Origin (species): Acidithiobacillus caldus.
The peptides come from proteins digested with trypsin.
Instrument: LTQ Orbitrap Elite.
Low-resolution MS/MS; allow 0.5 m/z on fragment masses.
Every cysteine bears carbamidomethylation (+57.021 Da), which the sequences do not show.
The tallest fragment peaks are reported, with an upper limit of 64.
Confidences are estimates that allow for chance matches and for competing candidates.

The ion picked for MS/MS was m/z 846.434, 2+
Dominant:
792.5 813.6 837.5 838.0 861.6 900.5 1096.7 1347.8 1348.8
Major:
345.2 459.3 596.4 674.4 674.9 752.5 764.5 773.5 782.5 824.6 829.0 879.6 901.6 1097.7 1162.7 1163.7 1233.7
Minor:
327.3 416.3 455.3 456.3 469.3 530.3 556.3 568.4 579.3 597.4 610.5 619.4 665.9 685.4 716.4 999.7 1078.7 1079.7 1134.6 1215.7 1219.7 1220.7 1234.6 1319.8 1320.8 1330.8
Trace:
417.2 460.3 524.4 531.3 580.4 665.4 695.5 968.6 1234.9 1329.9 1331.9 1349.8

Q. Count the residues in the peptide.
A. It has 16 residues.

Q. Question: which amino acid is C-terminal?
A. Lysine, i.e. K.

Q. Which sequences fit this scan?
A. TSGGRHPVSPWGQPTK (0.99)

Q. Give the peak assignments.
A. b13 (1347.8), b8 (792.5), y7 (813.6), prec-H2O++ (837.5), b9-H2O (861.6), y10 (1096.7), b13 13C (1348.8), y8 (900.5), y3 (345.2), b6 (596.4), b13++ (674.4), b11 (1162.7), y10 13C (1097.7), y14++ (752.5), b5 (459.3), y11 (1233.7), y8 13C (901.6), b15++ (773.5), b11 13C (1163.7), b9 (879.6), b12 (1219.7), y5 (530.3), a13 (1319.8), y6 (716.4), b6 13C (597.4), b12 13C (1220.7), b6-NH3 (579.3), y11-H2O (1215.7), b13-NH3 (1330.8), y10-H2O (1078.7), y3-H2O (327.3), y9 (999.7), a11 (1134.6), y4-H2O (455.3), y11 13C (1234.6), a6 (568.4), y12++ (695.5), b13-NH3 13C (1331.9), y5 13C (531.3), b13-H2O (1329.9), b5 13C (460.3), a7 (665.4)

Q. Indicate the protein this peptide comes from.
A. Large ribosomal subunit protein uL2 (rplB, A0A1E7YR22), residues 239 to 254.

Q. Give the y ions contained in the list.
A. y3, y5, y6, y7, y8, y9, y10, y11, y12 and y14.

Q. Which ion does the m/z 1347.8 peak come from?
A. m/z: 1347.8 | Ion: b13 | Description: the first 13 residues (TSGGRHPVSPWGQ), charge 1+